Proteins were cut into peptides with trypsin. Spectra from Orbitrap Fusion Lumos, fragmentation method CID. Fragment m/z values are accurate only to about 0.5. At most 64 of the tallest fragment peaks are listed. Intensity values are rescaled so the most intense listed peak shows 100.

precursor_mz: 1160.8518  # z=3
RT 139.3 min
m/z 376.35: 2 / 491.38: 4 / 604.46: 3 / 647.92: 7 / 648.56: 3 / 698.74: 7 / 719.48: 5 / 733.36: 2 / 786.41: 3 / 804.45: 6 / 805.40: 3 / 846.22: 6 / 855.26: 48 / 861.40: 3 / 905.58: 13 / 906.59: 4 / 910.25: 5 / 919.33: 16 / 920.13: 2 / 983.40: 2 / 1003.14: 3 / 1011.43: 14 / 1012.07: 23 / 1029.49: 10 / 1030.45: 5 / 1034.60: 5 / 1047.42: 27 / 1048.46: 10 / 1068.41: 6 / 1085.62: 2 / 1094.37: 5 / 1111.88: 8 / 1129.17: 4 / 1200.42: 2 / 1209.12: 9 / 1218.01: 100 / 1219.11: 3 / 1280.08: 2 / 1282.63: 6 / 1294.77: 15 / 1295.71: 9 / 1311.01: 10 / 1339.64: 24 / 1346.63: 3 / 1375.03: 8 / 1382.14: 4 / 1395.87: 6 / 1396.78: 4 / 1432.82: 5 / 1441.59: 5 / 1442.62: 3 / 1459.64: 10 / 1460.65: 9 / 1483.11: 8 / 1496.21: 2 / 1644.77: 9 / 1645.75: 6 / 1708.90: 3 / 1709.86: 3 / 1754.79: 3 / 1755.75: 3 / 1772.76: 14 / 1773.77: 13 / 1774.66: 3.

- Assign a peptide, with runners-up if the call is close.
  DGDTQTDAGGEPDSLGQQPTDTPYEWDLDK(tmt)
Confidence: 99%

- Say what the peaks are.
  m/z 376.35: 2 [y1] / 491.38: 4 [y2] / 604.46: 3 [y3] / 647.92: 7 [y8 2+] / 648.56: 3 [n/a] / 698.74: 7 [n/a] / 719.48: 5 [y4] / 733.36: 2 [b7] / 786.41: 3 [b8-H2O] / 804.45: 6 [b8] / 805.40: 3 [b8 M+1] / 846.22: 6 [n/a] / 855.26: 48 [y12 2+] / 861.40: 3 [b9] / 905.58: 13 [y5] / 906.59: 4 [y5 M+1] / 910.25: 5 [n/a] / 919.33: 16 [y13 2+] / 920.13: 2 [n/a] / 983.40: 2 [n/a] / 1003.14: 3 [n/a] / 1011.43: 14 [y15 2+] / 1012.07: 23 [n/a] / 1029.49: 10 [b11-H2O] / 1030.45: 5 [n/a] / 1034.60: 5 [y6] / 1047.42: 27 [b11] / 1048.46: 10 [b11 M+1] / 1068.41: 6 [n/a] / 1085.62: 2 [n/a] / 1094.37: 5 [n/a] / 1111.88: 8 [y17 2+] / 1129.17: 4 [n/a] / 1200.42: 2 [n/a] / 1209.12: 9 [n/a] / 1218.01: 100 [y19 2+] / 1219.11: 3 [n/a] / 1280.08: 2 [n/a] / 1282.63: 6 [n/a] / 1294.77: 15 [y8] / 1295.71: 9 [y8 M+1] / 1311.01: 10 [y21 2+] / 1339.64: 24 [n/a] / 1346.63: 3 [b14] / 1375.03: 8 [y23 2+] / 1382.14: 4 [n/a] / 1395.87: 6 [y9] / 1396.78: 4 [y9 M+1] / 1432.82: 5 [n/a] / 1441.59: 5 [b15-H2O] / 1442.62: 3 [n/a] / 1459.64: 10 [b15] / 1460.65: 9 [b15 M+1] / 1483.11: 8 [y25 2+] / 1496.21: 2 [n/a] / 1644.77: 9 [b17] / 1645.75: 6 [b17 M+1] / 1708.90: 3 [y12] / 1709.86: 3 [y12 M+1] / 1754.79: 3 [b18-H2O] / 1755.75: 3 [n/a] / 1772.76: 14 [b18] / 1773.77: 13 [b18 M+1] / 1774.66: 3 [n/a].